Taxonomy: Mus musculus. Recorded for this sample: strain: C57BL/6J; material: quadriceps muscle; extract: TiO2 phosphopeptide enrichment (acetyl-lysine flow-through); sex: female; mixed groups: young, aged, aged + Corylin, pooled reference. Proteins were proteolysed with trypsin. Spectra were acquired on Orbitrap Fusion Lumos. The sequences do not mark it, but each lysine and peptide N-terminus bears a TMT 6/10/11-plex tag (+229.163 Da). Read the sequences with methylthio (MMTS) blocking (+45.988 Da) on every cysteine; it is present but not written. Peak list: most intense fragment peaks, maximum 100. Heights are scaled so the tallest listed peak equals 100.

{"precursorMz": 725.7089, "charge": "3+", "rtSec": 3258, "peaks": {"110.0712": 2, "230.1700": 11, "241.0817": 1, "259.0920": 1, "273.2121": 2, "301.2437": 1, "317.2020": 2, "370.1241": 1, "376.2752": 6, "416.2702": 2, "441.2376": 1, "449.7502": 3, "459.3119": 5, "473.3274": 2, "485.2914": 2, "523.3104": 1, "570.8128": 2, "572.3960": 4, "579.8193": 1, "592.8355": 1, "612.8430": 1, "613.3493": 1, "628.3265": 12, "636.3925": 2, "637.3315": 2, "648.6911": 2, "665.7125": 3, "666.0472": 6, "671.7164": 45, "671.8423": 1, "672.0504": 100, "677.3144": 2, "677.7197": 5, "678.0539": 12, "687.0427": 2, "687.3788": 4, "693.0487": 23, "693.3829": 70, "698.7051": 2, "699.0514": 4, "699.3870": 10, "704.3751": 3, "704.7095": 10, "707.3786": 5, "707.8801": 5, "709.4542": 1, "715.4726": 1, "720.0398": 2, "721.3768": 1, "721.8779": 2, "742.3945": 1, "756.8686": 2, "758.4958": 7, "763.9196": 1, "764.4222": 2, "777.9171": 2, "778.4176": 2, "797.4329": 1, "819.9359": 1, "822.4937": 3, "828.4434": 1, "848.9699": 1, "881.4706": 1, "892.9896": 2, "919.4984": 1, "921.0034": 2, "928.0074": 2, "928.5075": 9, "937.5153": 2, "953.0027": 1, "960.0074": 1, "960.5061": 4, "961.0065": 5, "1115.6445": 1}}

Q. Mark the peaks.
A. 376.28 y1 | 523.31 y2 | 636.39 y3 | 822.49 y5 | 937.52 y6 | 317.20 b1 | 416.27 b2 | 677.31 b9^2+ | 459.31 y2-64 | 572.40 y3-64 | 758.50 y5-64 | 1115.64 y8-64 | 485.29 b3-98 | 613.35 b4-98 | 742.39 b5-98 | 449.75 b6-98^2+ | 570.81 b8-98^2+ | 628.33 b9-98^2+ | 671.84 b10-98^2+ | 721.38 b11-98^2+ | 777.92 b12-98^2+ | 693.05 parent-98^3+ | 704.38 parent-64^3+ | 230.17 tag ion | 721.88 b11-98^2+ 13C | 778.42 b12-98^2+ 13C

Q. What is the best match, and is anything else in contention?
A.
1. SVS[+79.9663]QERLEDSVLM[+15.9949]K	secure, 99%